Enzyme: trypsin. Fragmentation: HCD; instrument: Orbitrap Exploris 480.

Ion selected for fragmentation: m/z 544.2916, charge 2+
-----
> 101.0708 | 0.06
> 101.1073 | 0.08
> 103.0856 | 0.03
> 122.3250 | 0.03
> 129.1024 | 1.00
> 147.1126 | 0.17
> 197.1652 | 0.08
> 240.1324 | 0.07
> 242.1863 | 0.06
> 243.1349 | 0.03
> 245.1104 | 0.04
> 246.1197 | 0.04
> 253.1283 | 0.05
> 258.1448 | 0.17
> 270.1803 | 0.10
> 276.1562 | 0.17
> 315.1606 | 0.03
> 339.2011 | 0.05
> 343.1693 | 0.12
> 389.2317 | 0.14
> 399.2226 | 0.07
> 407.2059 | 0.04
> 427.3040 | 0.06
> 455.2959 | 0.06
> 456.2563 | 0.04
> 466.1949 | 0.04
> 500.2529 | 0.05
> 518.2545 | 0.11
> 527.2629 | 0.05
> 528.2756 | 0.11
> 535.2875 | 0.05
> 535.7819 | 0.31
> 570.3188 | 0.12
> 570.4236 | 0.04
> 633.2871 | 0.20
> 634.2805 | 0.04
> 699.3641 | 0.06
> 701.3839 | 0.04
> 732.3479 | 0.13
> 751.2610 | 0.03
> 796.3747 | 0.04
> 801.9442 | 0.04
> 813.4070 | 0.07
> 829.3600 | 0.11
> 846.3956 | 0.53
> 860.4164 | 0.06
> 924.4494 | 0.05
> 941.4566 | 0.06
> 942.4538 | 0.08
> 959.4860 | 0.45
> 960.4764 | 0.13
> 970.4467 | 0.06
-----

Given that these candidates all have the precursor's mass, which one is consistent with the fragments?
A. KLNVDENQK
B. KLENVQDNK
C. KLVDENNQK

It is A, KLNVDENQK. Number of matched b and y ions: 13 for A, 6 for B and 8 for C.

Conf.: almost certain
Fragment annotation: y1 (147.1126); y4 (518.2545); y5 (633.2871); y6 (732.3479); y7 (846.3956); y8 (959.4860); b2 (242.1863); b4 (455.2959); b5 (570.3188); b6 (699.3641); b7 (813.4070); b7 2+ (407.2059); b8 (941.4566); y1-H2O (129.1024); y2-NH3 (258.1448); y4-H2O (500.2529); y7-NH3 (829.3600); y8-NH3 (942.4538); b3-NH3 (339.2011); b7-NH3 (796.3747); b8-NH3 (924.4494); a1 (101.1073); a4 (427.3040); precursor-H2O 2+ (535.2875); precursor-NH3 2+ (535.7819); immonium Q (101.0708)